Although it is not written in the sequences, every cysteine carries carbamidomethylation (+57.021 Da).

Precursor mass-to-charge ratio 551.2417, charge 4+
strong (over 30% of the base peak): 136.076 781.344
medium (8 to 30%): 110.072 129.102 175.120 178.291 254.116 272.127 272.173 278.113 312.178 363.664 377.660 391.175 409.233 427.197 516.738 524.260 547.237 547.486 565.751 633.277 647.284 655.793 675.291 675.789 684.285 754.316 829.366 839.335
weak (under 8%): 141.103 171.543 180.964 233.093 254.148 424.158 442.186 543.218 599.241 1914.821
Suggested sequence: [Formyl]-KDGSSNHVYNYQPCDHPR [0.50]; or KDGS[Formyl]SNHVYNYQPCDHPR [0.10]; or KDGSS[Formyl]NHVYNYQPCDHPR [0.10]
Positional isomers that this scan does not fully resolve.
Precursor neutral mass: 2200.938 Da
Explained peaks for the leading candidate: 781.344 -> y6, 136.076 -> imm. Y, 409.233 -> y3, 565.751 -> b10++, 391.175 -> y6++, 754.316 -> b7, 377.660 -> b7++, 129.102 -> a1, 110.072 -> imm. H, 272.173 -> y2, 684.285 -> y5, 427.197 -> b8++, 675.789 -> y10++ 13C, 524.260 -> y4, 278.113 -> int YN, 254.116 -> b2-H2O, 272.127 -> b2, 675.291 -> y10++, 175.120 -> y1, 647.284 -> b11++, 599.241 -> b6-H2O

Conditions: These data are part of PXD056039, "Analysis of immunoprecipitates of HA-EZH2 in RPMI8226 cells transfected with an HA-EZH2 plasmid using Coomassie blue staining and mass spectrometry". In terms of species, the sample is from Homo sapiens. Conditions of this sample: strain: RPMI8226; material: myeloma cell line immunoprecipitate; genotype: transfected with HA-EZH2 plasmid; treatment: anti-HA immunoprecipitation (bait HA-EZH2); extract: anti-HA immunoprecipitate, SDS-PAGE gel band, trypsin digest. The proteins were cleaved with trypsin. Mass spectrometer LTQ Orbitrap, fragmentation HCD.